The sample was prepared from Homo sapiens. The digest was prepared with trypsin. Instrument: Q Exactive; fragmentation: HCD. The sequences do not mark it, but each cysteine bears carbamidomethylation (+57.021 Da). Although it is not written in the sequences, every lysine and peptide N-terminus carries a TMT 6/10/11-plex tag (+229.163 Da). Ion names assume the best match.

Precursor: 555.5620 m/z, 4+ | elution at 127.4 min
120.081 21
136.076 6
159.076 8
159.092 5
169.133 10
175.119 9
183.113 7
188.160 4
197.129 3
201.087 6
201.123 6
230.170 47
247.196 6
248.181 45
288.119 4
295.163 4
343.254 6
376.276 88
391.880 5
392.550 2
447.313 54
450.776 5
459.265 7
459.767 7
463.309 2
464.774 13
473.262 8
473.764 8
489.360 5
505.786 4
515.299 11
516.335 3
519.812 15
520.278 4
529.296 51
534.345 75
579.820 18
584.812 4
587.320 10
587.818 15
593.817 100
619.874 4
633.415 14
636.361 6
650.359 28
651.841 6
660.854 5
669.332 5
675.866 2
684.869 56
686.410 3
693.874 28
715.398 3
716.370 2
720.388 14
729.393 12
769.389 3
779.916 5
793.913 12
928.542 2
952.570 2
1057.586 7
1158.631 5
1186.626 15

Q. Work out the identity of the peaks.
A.
| m/z | ion |
|---|---|
| 376.276 | y1 +K |
| 447.313 | y2 +A |
| 534.345 | y3 +S |
| 633.415 | y4 +V |
| 928.542 | b6 |
| 464.774 | b6²⁺ |
| 1057.586 | b7 +E |
| 529.296 | b7²⁺ |
| 1186.626 | b8 +E |
| 593.817 | b8²⁺ |
| 650.359 | b9²⁺ +I |
| 693.874 | b10²⁺ +S |
| 729.393 | b11²⁺ +A |
| 793.913 | b12²⁺ +E |
| 516.335 | y3-H2O |
| 584.812 | b8-H2O²⁺ |
| 684.869 | b10-H2O²⁺ |
| 720.388 | b11-H2O²⁺ |
| 1158.631 | a8 |
| 159.076 | int(SA) |
| 183.113 | int(IS-H2O) |
| 201.087 | int(AE) |
| 201.123 | int(IS) |
| 288.119 | int(SAE) |
| 230.170 | intact tag |

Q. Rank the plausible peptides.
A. RLAETQEEISAEVSAK
Assignment confidence: very strong
Alternative assignments: none in contention

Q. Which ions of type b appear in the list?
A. b6, b7, b8, b9, b10, b11 and b12.

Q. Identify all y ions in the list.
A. y1, y2, y3 and y4.

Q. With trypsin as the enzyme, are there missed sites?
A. 1 left uncut: after R1.

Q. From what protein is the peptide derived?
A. Putative RNA-binding protein Luc7-like 1 (LUC7L, Q9NQ29), residues 107 to 122.